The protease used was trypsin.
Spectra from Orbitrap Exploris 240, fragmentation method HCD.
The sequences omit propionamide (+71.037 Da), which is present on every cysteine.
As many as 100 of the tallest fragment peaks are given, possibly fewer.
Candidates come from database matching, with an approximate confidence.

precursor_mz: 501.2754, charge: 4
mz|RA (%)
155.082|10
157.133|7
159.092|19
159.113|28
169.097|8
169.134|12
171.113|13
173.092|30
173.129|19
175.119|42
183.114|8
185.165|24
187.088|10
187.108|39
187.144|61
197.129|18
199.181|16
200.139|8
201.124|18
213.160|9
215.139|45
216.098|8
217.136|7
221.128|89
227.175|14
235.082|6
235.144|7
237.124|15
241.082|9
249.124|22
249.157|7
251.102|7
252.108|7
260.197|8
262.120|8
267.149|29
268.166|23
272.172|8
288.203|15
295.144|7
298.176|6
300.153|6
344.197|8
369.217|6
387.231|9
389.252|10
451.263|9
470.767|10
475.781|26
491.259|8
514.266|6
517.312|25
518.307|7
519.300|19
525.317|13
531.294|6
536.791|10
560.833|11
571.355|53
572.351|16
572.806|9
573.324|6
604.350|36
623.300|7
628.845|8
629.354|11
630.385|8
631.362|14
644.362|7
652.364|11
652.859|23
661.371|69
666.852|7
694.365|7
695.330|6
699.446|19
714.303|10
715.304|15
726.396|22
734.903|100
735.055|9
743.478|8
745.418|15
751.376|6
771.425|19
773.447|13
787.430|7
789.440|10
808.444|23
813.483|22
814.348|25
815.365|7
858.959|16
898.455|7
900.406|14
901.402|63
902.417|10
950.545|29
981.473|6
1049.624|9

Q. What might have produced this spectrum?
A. ATLTFFNSAVHNKPSLVR, 99%

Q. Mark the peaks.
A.
734.903: y(13)++
661.371: y(12)++
571.355: y(5)
175.119: y(1)
604.350: y(11)++
173.092: b(2)
950.545: y(8)
475.781: y(8)++
652.859: y(12)-NH3++
808.444: y(14)++
268.166: b(3)-H2O
726.396: y(13)-NH3++
813.483: y(7)
699.446: y(6)
858.959: y(15)++
525.317: y(9)++
560.833: y(10)++
652.364: y(12)-H2O++
155.082: b(2)-H2O
387.231: b(4)
1049.624: y(9)
644.362: y(17)+++
298.176: int(PSL)
369.217: b(4)-H2O

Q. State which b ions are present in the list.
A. b2 and b4.